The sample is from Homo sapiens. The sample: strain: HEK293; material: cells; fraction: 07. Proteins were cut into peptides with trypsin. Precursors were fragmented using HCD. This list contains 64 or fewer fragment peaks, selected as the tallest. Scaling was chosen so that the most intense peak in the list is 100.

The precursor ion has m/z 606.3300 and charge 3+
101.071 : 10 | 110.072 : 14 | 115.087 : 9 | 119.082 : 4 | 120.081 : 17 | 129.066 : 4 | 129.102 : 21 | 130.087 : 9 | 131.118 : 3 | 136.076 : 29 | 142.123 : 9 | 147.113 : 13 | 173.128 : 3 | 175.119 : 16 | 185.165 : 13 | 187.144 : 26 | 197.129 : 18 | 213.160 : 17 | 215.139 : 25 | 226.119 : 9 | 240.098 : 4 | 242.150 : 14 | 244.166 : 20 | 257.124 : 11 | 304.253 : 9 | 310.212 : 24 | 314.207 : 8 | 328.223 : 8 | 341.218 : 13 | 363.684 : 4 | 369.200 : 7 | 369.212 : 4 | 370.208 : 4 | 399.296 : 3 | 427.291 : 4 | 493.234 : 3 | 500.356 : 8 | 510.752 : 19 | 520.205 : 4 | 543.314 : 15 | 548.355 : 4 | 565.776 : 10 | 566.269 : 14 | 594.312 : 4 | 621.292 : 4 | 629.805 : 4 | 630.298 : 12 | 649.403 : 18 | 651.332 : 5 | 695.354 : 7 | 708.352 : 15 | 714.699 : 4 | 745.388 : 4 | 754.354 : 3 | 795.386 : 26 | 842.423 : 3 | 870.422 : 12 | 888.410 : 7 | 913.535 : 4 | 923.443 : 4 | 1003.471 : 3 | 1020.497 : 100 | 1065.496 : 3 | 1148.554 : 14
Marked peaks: 175.119 = y1 +R | 369.200 = y3 +GH | 594.312 = y5 +PQ | 651.332 = y6 +G | 708.352 = y7 +G | 795.386 = y8 +S | 923.443 = y9 +Q | 1020.497 = y10 +P | 510.752 = y10(2+) | 1148.554 = y11 +Q | 695.354 = y13(2+) +LQ | 215.139 = b2 +IT | 328.223 = b3 +L | 427.291 = b4 +V | 1003.471 = y10-17 | 565.776 = y11-18(2+) | 566.269 = y11-17(2+) | 629.805 = y12-18(2+) | 630.298 = y12-17(2+) | 197.129 = b2-18 | 310.212 = b3-18 | 187.144 = a2 | 399.296 = a4 | 185.165 = internal-LV-28 | 213.160 = internal-LV | 226.119 = internal-QP | 242.150 = internal-LQ | 257.124 = internal-QQ | 314.207 = internal-TLV | 341.218 = internal-VLQ | 370.208 = internal-LQQ | 101.071 = Imm-Q | 110.072 = Imm-H
Candidates:
1. ITLVLQQPQSGGPQGHR selected as M+1 (prob. 0.70)
2. ITLVLQ[+0.9840]QPQSGGPQGHR (prob. 0.15)
Taxon: Homo sapiens; Neutral mass: 1815.968 Da (M+1 peak)